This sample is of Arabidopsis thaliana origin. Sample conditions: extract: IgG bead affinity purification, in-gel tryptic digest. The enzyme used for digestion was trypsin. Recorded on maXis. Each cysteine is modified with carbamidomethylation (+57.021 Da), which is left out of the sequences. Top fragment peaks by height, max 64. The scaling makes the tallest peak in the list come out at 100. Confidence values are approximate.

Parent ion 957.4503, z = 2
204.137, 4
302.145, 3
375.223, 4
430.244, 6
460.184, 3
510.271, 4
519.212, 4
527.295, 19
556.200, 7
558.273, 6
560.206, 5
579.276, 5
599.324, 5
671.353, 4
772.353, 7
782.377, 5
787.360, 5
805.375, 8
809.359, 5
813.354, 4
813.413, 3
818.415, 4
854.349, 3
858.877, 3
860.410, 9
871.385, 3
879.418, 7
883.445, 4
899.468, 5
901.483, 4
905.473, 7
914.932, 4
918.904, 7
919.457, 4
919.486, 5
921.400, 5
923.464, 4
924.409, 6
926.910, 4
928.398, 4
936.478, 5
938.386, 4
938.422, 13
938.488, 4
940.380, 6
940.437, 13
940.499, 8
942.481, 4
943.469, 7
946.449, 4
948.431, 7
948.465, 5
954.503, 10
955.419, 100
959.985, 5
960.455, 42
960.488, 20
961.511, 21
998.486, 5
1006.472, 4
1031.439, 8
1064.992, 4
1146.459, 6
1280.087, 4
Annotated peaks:
430.244	y(4)
527.295	y(5)
998.486	y(10)
860.410	y(16)²⁺
560.206	b(5)
1031.439	b(9)
1146.459	b(10)
510.271	y(5)-NH3
948.431	p-H2O²⁺
Assignment: HGSYDKLDDDGLAPPGTR
Estimated confidence: 0.90
Mods: none | Matched intensity: 13% | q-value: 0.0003 | Precursor neutral mass: 1912.886 Da | Order taken from the database: H1-G2, S3-D5, K6-D8, G11-A13, P15-R18